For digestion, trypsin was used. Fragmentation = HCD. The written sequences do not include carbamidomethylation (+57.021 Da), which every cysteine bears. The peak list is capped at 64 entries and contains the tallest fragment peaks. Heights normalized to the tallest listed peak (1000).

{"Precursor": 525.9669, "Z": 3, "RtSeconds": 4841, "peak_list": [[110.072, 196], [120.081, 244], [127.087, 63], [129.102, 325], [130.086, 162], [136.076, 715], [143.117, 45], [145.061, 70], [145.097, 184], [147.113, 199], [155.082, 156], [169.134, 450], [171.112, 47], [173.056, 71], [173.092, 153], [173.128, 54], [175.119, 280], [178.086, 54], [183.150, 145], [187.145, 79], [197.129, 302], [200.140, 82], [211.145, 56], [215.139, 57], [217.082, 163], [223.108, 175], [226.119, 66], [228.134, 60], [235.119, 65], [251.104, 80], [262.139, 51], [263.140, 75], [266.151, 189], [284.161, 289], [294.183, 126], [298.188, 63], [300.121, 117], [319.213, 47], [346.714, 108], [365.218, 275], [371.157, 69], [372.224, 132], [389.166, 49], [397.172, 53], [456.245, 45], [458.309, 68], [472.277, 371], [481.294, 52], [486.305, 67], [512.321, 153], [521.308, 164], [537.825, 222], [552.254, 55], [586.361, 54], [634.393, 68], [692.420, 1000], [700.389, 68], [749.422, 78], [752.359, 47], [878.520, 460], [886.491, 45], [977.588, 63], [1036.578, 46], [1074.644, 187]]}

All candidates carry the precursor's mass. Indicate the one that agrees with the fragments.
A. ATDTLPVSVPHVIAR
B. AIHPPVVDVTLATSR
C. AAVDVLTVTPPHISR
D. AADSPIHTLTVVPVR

Selected: A, ATDTLPVSVPHVIAR. Ion types: b and y; matched: 11 for A, 1 for B, 2 for C and 1 for D.

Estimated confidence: 99%
Peaks accounted for: 175.119 y1; 458.309 y4; 298.188 y5++; 692.420 y6; 346.714 y6++; 878.520 y8; 977.588 y9; 1074.644 y10; 537.825 y10++; 173.092 b2; 389.166 b4; 155.082 b2-H2O; 371.157 b4-H2O; 145.097 a2; 266.151 int PVS-H2O; 284.161 int PVS; 110.072 immonium H